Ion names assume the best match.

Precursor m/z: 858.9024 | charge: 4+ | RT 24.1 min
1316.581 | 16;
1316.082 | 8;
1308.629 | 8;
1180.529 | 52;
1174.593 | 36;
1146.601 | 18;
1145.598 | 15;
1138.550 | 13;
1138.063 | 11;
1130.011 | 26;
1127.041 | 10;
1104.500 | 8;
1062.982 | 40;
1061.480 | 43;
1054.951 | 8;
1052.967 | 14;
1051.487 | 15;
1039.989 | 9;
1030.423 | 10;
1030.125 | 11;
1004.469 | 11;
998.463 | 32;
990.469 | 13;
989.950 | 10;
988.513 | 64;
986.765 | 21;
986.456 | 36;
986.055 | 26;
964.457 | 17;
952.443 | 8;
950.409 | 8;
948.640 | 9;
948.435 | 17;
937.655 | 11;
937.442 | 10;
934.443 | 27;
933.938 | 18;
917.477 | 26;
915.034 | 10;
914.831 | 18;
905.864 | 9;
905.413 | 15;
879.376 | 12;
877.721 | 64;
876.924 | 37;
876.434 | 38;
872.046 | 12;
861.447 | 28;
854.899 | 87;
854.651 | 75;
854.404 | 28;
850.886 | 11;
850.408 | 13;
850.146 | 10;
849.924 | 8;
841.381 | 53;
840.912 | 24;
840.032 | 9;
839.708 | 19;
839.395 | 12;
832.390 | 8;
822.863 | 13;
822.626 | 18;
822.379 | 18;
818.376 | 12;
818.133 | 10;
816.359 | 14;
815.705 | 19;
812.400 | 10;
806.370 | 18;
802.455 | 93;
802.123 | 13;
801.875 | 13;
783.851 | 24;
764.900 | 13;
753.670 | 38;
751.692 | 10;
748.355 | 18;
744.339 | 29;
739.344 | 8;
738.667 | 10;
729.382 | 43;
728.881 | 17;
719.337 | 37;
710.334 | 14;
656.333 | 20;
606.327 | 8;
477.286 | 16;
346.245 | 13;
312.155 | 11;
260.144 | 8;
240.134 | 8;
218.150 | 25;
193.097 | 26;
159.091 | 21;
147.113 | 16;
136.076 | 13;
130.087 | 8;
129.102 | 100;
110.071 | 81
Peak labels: y1 +K (147.113); y2 +A (218.150); y3 +K (346.245); y4 +M (477.286); y5 +E (606.327); y7 +PV (802.455); y8 +D (917.477); y9 +A (988.513); y10 +W (1174.593); y11²⁺ +H (656.333); y14²⁺ +PTN (812.400); y15²⁺ +G (840.912); y16²⁺ +A (876.434); y17²⁺ +D (933.938); y18²⁺ +E (998.463); y19²⁺ +E (1062.982); y20²⁺ +K (1127.041); y20³⁺ (751.692); y28⁴⁺ (801.875); b6 (748.355); b7 +I (861.447); b8 +C (964.457); b9 +S (1051.487); b10 +E (1180.529); b11 +K (1308.629); b12²⁺ +E (719.337); b13²⁺ +E (783.851); b14²⁺ +D (841.381); b16²⁺ +AG (905.413); b19²⁺ +PTN (1061.480); b20²⁺ +H (1130.011); b20³⁺ (753.670); b21³⁺ +W (815.705); b23²⁺ +AD (1316.082); b23³⁺ (877.721); y1-H2O (129.102); y1-NH3 (130.087); y15-NH3²⁺ (832.390); y18-NH3²⁺ (989.950); b12-H2O²⁺ (710.334); b19-NH3²⁺ (1052.967); parent-H2O⁴⁺ (854.404); parent-NH3⁴⁺ (854.651); internal MK (260.144); internal DPV (312.155); Imm-H (110.071); Imm-W (159.091); y28⁴⁺ M+1 (802.123); parent-NH3⁴⁺ M+1 (854.899); y17²⁺ M+1 (934.443); b23²⁺ M+1 (1316.581)
Peptide: VEDRTFICSEKEEDAGPTNHWADPVEMKAK (confidence 99%)
Molecular formula: C147H226N40O51S2 | Calculated monoisotopic mass: 3431.5762 Da | Precursor mass error: +1.2 ppm | Backbone bonds with an ion: 22 of 29 | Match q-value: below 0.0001 | Protein's organism: Akkermansia muciniphila | Precursor neutral mass: 3431.580 Da | Order not shown by the fragments: V1-E2, D3-F6, P17-N19, P24-V25

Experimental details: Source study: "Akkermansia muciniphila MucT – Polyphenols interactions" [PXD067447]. The specimen is from Akkermansia muciniphila ATCC BAA-835. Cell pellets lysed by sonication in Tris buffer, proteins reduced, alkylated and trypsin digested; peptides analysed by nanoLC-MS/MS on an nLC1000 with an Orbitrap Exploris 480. The sample: strain: MucT (ATCC BAA-835); material: cells; medium: basal medium; treatment: vehicle control; time: 12 h. enzyme=trypsin. The instrument in this experiment was Orbitrap Exploris 480; ions were fragmented by HCD.